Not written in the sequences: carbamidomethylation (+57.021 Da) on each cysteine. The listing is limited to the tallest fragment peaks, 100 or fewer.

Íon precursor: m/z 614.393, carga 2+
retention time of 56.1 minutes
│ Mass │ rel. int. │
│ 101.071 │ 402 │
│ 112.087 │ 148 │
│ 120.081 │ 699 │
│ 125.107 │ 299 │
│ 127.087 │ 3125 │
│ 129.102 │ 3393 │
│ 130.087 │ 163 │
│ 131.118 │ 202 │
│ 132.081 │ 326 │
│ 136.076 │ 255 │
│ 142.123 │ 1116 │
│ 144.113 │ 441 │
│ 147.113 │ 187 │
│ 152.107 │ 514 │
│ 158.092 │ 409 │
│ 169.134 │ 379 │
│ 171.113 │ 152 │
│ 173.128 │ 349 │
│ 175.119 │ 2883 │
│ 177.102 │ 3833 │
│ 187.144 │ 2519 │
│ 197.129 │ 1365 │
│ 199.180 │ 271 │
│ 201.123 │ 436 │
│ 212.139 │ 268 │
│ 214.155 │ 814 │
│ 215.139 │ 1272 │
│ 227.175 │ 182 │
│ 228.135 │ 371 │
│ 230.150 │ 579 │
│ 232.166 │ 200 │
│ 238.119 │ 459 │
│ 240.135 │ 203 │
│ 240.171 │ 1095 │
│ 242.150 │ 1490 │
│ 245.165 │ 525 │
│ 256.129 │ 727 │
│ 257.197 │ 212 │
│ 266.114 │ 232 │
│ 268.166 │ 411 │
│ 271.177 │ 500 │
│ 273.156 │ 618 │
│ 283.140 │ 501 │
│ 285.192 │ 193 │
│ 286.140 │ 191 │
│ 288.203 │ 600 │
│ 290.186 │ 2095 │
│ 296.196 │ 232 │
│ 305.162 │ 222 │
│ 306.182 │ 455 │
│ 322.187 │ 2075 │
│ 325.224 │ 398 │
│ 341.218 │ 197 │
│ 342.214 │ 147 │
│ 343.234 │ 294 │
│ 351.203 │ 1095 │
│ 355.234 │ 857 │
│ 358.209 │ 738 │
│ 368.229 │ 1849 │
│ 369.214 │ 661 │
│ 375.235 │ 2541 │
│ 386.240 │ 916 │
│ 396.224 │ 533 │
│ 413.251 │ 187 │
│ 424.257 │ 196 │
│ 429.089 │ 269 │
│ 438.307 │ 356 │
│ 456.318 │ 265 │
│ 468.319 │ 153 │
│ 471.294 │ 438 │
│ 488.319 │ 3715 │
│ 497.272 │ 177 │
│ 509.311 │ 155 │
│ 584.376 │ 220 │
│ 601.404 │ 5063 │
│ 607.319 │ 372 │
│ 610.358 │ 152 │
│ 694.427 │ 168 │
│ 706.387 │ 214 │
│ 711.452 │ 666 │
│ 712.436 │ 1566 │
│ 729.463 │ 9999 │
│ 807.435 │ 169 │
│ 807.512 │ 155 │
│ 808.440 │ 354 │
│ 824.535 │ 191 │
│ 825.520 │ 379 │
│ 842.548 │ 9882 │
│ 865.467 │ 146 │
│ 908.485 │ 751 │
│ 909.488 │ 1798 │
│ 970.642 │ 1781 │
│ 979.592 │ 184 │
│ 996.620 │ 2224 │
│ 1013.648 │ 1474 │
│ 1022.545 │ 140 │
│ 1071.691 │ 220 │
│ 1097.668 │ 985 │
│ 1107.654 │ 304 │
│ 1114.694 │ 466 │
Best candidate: LTK(+43.01)LQILSLR
Confidence: moderate, 80%
Also possible: (+43.01)-LTKLQILSLR, very weak, 15%
The doubt is over which residue is modified.
Source protein: Ras suppressor protein 1 (RSU1, Q15404)
Organism: Homo sapiens
Peak labels under the best match: 101.071 = imm Q; 112.087 = imm R-NH3; 158.092 = y1-NH3+; 173.128 = int LS-CO; 175.119 = y1+; 187.144 = a2+; 197.129 = b2-H2O+; 199.180 = int IL-CO; 201.123 = int LS; 214.155 = int LQ-CO; 215.139 = b2+; 227.175 = int IL; 242.150 = int LQ; 257.197 = int K(+43.01)L-CO; 271.177 = y2-NH3+; 273.156 = int TK(+43.01); 285.192 = int K(+43.01)L; 288.203 = y2+; 355.234 = int LQI; 358.209 = y3-NH3+; 368.229 = b3-H2O+; 369.214 = b3-NH3+; 375.235 = y3+; 386.240 = b3+; 413.251 = int K(+43.01)LQ; 468.319 = int LQIL; 471.294 = y4-NH3+; 488.319 = y4+; 584.376 = y5-NH3+; 601.404 = y5+; 610.358 = b5-NH3+; 711.452 = y6-H2O+; 712.436 = y6-NH3+; 729.463 = y6+; 824.535 = y7-H2O+; 825.520 = y7-NH3+; 842.548 = y7+; 996.620 = y8-NH3+; 1013.648 = y8+; 1097.668 = y9-NH3+; 1114.694 = y9+

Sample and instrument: Source organism: Homo sapiens. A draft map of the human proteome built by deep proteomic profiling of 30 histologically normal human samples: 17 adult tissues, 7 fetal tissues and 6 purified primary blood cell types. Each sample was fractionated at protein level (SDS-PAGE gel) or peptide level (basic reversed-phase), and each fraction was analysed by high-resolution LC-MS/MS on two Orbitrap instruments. Conditions of this sample: clinical group: histologically normal; time: adult; material: platelets; extract: SDS-PAGE gel protein fractionation; method: gel fractionation, LTQ Orbitrap Velos; fraction: 15. For digestion, trypsin was used. Frag. method: HCD.